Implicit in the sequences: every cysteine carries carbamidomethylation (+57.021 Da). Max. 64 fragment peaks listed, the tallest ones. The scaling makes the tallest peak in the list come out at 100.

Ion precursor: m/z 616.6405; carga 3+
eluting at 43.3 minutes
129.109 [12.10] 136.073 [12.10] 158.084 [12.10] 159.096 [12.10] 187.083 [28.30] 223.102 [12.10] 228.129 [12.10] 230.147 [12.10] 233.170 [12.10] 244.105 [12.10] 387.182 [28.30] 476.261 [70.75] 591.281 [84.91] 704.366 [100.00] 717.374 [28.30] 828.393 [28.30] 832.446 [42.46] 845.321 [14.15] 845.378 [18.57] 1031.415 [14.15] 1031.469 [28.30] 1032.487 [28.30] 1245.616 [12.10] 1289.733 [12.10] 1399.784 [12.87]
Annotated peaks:
704.366 y6
591.281 y5
476.261 y4
1031.469 b9
845.378 b8
244.105 b2
Peptide: GWLNEASSWILDGFPR
Match probability: 90%
Error: -0.3 ppm; Explained intensity: 48%; Backbone bonds with an ion: 6 of 15; Observed mass: 1846.900 Da

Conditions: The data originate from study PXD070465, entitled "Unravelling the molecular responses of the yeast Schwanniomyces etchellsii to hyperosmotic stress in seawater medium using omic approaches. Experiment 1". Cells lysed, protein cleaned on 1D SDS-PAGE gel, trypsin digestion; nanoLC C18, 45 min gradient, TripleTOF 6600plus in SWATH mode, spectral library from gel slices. The sample: organism: Schwanniomyces etchellsii; strain: CECT 11406; material: yeast cells. The peptides come from proteins digested with trypsin. Run on TripleTOF 6600+.